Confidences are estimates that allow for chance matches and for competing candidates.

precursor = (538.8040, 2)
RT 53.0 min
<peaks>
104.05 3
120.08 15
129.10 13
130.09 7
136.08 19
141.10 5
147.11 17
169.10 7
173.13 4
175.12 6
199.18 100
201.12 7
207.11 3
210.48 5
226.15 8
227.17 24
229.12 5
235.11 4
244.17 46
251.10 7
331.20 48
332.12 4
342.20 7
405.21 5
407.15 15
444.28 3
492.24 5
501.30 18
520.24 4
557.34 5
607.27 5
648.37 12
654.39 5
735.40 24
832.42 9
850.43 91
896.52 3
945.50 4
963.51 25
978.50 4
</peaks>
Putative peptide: LLDSFGISPK
Reliability: 99%
Modified residues: none
Formula: C50H81N11O15
Theoretical neutral mass: 1075.5914 Da
Precursor error: +1.9 ppm
Share of listed intensity explained: 85%
From protein: Protein disulfide-isomerase (LOC116299976, A0A6P8I7L6)
Position in protein: 1092-1101
Interpreted peaks: F immonium (120.08), y(1)-H2O+ (129.10), y(1)-NH3+ (130.09), y(1)+ (147.11), internal-IS-CO (173.13), a(2)+ (199.18), internal-IS (201.12), internal-SF-CO (207.11), y(2)-H2O+ (226.15), b(2)+ (227.17), internal-LD (229.12), internal-SF (235.11), y(2)+ (244.17), y(3)+ (331.20), b(3)+ (342.20), internal-SFGI (405.21), internal-DSFG (407.15), y(4)+ (444.28), y(5)+ (501.30), y(6)+ (648.37), y(7)+ (735.40), y(8)-H2O+ (832.42), y(8)+ (850.43), y(9)-H2O+ (945.50), y(9)+ (963.51)

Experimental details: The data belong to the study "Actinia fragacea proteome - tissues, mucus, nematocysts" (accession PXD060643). The sample comes from Actinia fragacea. Recorded for this sample: material: nematocysts; extract: SDT buffer protein extract, trypsin digest. Digested with trypsin. Mass spectrometer: Q Exactive HF.